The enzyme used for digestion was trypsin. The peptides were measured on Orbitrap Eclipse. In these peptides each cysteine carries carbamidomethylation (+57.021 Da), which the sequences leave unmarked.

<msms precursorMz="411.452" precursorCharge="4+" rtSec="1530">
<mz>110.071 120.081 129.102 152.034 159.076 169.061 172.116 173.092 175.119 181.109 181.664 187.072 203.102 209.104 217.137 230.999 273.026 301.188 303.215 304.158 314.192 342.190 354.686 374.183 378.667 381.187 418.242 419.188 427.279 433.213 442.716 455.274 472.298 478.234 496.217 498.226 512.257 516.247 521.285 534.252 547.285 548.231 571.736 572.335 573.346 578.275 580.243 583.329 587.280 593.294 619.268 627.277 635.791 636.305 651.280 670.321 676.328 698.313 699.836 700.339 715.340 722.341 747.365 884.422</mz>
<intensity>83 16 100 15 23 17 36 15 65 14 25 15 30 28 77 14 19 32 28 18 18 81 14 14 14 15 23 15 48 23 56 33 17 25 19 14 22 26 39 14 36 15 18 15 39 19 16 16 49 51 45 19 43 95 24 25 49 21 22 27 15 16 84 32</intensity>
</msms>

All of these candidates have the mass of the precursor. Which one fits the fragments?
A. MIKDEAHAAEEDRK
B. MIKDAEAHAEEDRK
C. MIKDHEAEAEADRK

(B)
Matched b and y ion counts: 10 for A, 12 for B and 5 for C.

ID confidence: 99%
Peak annotations:
ion	m/z
y2 +RK	303.215
y3 +D	418.242
y4 +E	547.285
y5 +E	676.328
y6 +A	747.365
y6^2	374.183
y7 +H	884.422
y7^2	442.716
y8^2 +A	478.234
y10^2 +AE	578.275
y11^2 +D	635.791
y12^2 +K	699.836
y1-H2O	129.102
y11-NH3^2	627.277
b6-H2O	670.321
a2	217.137
imm(H)	110.071
y12^2 M+1	700.339
Likely interfering peptide: RGQIQAM(+15.99)EER [z=3] - y1 175.119, b3 342.190, b4 455.274, y4 580.243, b5 583.329, y5 651.280